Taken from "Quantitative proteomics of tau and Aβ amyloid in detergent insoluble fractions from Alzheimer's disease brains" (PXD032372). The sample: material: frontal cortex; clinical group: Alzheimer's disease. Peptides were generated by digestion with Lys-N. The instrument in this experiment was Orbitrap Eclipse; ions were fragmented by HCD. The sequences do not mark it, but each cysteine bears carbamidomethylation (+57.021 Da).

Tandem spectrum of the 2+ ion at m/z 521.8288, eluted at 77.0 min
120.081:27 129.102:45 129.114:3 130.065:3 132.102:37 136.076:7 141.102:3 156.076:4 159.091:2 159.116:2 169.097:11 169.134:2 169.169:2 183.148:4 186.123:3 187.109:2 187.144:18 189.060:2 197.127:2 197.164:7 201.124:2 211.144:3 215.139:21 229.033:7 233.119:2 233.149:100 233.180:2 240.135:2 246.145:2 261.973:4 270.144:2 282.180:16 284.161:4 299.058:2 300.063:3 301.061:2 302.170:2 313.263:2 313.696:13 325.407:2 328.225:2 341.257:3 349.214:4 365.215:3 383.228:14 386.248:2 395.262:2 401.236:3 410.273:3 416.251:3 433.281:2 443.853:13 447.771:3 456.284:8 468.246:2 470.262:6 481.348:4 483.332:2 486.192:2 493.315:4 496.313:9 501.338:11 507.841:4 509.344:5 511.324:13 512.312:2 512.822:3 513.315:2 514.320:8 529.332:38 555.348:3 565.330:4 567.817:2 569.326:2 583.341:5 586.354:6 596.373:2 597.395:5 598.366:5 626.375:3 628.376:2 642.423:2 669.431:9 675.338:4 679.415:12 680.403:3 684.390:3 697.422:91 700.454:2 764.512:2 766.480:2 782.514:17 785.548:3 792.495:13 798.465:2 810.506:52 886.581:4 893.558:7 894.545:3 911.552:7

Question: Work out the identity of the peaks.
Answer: 233.15 [y2], 697.42 [b7], 810.51 [b8], 529.33 [b5], 132.10 [y1], 215.14 [y2-H2O], 782.51 [a8], 282.18 [int. LPA], 383.23 [int. TLPA], 313.70 [b6++], 792.50 [b8-H2O], 511.32 [b5-H2O], 679.42 [b7-H2O], 501.34 [a5], 169.10 [int. PA], 669.43 [a7], 496.31 [y5-H2O], 514.32 [y5], 456.28 [b9++], 911.55 [b9], 349.21 [b7++], 284.16 [int. STL-H2O], 416.25 [b4], 401.24 [int. VSTL], 512.82 [precursor-H2O++], 141.10 [int. PA-CO], 680.40 [b7-NH3], 447.77 [b9-NH3++], 211.14 [b2-NH3], 187.11 [int. VS], 302.17 [int. STL], 513.32 [precursor-NH3++], 512.31 [b5-NH3], 395.26 [int. LPAI], 328.23 [y3-H2O]

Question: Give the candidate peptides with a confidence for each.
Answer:
1. KVSTLPAITL (high)

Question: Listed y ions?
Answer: y1, y2 and y5.

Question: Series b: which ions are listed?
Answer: b4, b5, b6, b7, b8 and b9.

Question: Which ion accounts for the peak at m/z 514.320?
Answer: The ion observed at m/z 514.320 is y5. It represents the last 5 residues (PAITL), charge 1+.